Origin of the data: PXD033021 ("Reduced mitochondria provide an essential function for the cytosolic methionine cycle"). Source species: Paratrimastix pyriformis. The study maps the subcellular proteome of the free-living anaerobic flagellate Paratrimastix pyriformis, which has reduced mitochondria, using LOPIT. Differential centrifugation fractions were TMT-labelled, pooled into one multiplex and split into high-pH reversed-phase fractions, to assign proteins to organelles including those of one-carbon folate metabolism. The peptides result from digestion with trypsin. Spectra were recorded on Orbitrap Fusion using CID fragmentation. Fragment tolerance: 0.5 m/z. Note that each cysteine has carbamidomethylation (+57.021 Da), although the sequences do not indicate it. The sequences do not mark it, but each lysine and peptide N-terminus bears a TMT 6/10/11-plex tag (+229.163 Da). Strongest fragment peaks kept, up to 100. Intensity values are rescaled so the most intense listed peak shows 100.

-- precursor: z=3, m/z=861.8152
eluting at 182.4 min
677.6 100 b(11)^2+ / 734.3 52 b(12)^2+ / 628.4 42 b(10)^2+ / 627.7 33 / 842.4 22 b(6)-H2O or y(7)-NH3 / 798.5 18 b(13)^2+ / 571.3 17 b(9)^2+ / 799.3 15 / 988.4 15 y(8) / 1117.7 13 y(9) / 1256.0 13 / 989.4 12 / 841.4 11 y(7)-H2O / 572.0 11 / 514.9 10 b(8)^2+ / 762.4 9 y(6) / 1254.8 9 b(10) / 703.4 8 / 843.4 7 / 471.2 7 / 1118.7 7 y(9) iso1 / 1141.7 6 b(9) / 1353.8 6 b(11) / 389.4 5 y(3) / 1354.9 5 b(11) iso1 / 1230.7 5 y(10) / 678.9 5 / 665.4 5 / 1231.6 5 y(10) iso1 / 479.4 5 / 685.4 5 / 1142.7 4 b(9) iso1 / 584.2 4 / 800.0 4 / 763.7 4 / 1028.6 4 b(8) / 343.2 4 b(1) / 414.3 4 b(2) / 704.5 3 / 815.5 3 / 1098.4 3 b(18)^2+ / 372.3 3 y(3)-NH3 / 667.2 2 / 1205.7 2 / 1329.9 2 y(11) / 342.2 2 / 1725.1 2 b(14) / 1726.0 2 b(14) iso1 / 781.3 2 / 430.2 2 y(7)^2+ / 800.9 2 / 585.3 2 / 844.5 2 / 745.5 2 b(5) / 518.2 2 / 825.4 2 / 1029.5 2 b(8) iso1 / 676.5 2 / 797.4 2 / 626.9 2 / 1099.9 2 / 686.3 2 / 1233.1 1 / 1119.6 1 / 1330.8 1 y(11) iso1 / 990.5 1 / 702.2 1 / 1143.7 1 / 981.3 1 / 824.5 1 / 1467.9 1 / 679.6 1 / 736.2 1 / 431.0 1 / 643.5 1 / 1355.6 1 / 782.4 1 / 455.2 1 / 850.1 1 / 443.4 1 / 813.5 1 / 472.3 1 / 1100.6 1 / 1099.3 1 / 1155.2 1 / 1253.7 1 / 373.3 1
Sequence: LAPSFDPALIVLEEPPFELTR (prob. 0.99)
Theoretical neutral mass: 2582.4199 Da
Mass error: +1.5 ppm
Intensity explained: 66%
Cleavages seen: 12 of 20
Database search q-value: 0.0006
Protein match: Regulatory protein SIR2 homolog 7 (PAPYR_378, A0ABQ8UVK0)
Protein's organism: Paratrimastix pyriformis